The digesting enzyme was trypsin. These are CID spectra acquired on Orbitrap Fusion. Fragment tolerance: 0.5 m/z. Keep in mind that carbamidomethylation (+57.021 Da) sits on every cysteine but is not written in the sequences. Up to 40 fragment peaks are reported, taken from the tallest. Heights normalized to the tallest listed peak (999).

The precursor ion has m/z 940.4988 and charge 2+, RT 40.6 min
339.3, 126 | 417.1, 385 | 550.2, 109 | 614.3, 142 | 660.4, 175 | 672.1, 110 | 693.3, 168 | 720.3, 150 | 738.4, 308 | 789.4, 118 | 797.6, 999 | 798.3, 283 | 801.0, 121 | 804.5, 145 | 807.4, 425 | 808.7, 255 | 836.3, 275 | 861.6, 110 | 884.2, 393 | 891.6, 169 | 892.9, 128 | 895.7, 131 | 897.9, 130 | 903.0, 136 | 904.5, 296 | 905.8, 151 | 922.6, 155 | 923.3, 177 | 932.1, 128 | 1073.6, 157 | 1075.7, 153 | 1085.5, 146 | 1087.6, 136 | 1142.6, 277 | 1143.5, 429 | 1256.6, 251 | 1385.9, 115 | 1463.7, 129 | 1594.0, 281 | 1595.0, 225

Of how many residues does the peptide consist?
Number of residues: 17.

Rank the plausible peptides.
TGKPLQLGYDFKDGQGR
Estimated confidence: 0.99

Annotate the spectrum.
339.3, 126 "unassigned" | 417.1, 385 "y4" | 550.2, 109 "unassigned" | 614.3, 142 "unassigned" | 660.4, 175 "y6" | 672.1, 110 "unassigned" | 693.3, 168 "unassigned" | 720.3, 150 "b7-H2O" | 738.4, 308 "b7" | 789.4, 118 "y7-H2O" | 797.6, 999 "y14++" | 798.3, 283 "unassigned" | 801.0, 121 "unassigned" | 804.5, 145 "unassigned" | 807.4, 425 "y7" | 808.7, 255 "unassigned" | 836.3, 275 "unassigned" | 861.6, 110 "y15++" | 884.2, 393 "unassigned" | 891.6, 169 "unassigned" | 892.9, 128 "unassigned" | 895.7, 131 "unassigned" | 897.9, 130 "unassigned" | 903.0, 136 "unassigned" | 904.5, 296 "y8-H2O" | 905.8, 151 "unassigned" | 922.6, 155 "y8" | 923.3, 177 "unassigned" | 932.1, 128 "unassigned" | 1073.6, 157 "b10" | 1075.7, 153 "unassigned" | 1085.5, 146 "y9" | 1087.6, 136 "unassigned" | 1142.6, 277 "y10" | 1143.5, 429 "unassigned" | 1256.6, 251 "unassigned" | 1385.9, 115 "unassigned" | 1463.7, 129 "b13" | 1594.0, 281 "y14" | 1595.0, 225 "y14 isotope"

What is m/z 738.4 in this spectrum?
At m/z 738.4 the ion is b7, which denotes the first 7 residues (TGKPLQL), charge 1+.